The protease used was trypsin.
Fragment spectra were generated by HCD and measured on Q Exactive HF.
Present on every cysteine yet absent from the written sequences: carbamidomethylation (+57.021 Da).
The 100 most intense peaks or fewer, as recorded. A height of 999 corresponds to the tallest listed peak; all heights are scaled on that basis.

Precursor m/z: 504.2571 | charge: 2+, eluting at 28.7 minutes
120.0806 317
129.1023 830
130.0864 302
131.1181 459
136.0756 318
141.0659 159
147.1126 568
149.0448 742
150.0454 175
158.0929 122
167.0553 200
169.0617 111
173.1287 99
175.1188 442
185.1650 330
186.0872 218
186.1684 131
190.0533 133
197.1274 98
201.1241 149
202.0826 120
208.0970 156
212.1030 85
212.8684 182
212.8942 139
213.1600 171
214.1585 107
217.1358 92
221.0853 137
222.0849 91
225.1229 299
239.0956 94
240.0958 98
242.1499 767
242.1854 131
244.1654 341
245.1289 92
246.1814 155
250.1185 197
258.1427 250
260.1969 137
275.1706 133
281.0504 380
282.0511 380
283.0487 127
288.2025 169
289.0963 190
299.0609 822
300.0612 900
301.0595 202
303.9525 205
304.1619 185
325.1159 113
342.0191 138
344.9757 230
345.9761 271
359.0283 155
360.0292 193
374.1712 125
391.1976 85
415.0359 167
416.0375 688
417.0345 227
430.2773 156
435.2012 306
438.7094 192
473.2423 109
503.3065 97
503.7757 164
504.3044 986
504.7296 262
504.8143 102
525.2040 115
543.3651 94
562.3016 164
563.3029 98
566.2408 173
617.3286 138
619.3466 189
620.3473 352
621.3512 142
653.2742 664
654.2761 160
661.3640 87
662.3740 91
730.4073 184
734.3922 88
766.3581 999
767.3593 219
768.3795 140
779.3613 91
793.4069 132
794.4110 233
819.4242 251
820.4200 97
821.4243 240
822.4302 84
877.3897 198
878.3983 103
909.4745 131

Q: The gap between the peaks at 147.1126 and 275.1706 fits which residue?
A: Taking the difference yields 128.0580, in agreement with glutamine (Q), residue mass 128.0586.

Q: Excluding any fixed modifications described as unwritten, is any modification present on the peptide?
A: No, nothing to report.

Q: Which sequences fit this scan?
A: LQISMCQK (prob. 99%)

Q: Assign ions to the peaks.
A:
y1-H2O	129.1023
y1-NH3	130.0864
y1	147.1126
b2-NH3	225.1229
b2	242.1499
y2-NH3	258.1427
y2	275.1706
y3	435.2012
y7-H2O(2+)	438.7094
y4	566.2408
y5	653.2742
y5 iso1	654.2761
y6	766.3581
y6 iso1	767.3593
y7-NH3	877.3897
y7-NH3 iso1	878.3983

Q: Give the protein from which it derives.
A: Peptidyl-prolyl cis-trans isomerase FKBP5 (FKBP5, Q13451), residues 389 to 396.

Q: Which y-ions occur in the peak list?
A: y1, y2, y3, y4, y5 and y6.

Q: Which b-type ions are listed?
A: b2.